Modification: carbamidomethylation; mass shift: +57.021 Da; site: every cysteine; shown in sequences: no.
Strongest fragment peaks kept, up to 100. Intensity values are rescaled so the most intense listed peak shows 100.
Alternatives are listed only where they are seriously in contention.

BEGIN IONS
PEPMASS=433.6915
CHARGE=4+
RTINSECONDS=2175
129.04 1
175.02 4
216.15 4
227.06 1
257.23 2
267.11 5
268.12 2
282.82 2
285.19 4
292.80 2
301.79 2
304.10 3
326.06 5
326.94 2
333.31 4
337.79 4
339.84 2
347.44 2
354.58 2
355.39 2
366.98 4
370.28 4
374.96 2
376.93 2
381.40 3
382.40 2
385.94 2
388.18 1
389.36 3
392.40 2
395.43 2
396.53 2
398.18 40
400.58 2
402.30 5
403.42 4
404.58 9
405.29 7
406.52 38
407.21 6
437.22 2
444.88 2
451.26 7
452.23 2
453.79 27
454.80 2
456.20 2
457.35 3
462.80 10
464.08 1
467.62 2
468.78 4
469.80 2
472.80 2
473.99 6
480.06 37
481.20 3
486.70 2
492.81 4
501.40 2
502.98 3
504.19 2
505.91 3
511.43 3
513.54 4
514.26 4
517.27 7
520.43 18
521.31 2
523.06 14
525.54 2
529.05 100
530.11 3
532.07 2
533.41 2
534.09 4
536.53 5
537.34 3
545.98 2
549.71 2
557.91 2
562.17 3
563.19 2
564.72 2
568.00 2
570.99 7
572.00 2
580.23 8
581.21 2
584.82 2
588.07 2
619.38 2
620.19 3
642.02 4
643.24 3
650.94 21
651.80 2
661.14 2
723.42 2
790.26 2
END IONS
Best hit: FFHCTDESKEFER (99%)
Observed mass: 1730.737 Da
Residues the ladder does not order: C4-T5, S8-K9, E12-R13
Fragment ions: a2 267.11 | y2 304.10 | y6^2+ 398.18 | b6^2+ 404.58 | y3 451.26 | y3 isotope 452.23 | y7-H2O^2+ 453.79 | y7^2+ 462.80 | y11^3+ 480.06 | y8^2+ 520.43 | y12-H2O^3+ 523.06 | y12^3+ 529.05 | y4 580.23 | y4 isotope 581.21 | y10^2+ 650.94

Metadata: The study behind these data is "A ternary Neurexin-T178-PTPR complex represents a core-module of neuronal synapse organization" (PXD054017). Organisms in this study: Mus musculus and Rattus norvegicus. Brain or neuron membrane fractions solubilized in CL-91, affinity-purified, run briefly on SDS-PAGE, lanes cut in two sections, in-gel trypsin digest; nanoLC C18, acetic acid/acetonitrile gradient, Orbitrap Elite (CID top10) or Q Exactive HF-X (HCD top25), positive mode. Sample conditions: material: brain membrane fraction; genotype: NRX3 knockout; treatment: affinity purification with anti-NRX3; method: Orbitrap Elite, CID top10. Digestion enzyme: trypsin. For these spectra the fragmentation method was CID. Fragment masses are of low resolution, good to about 0.5 m/z.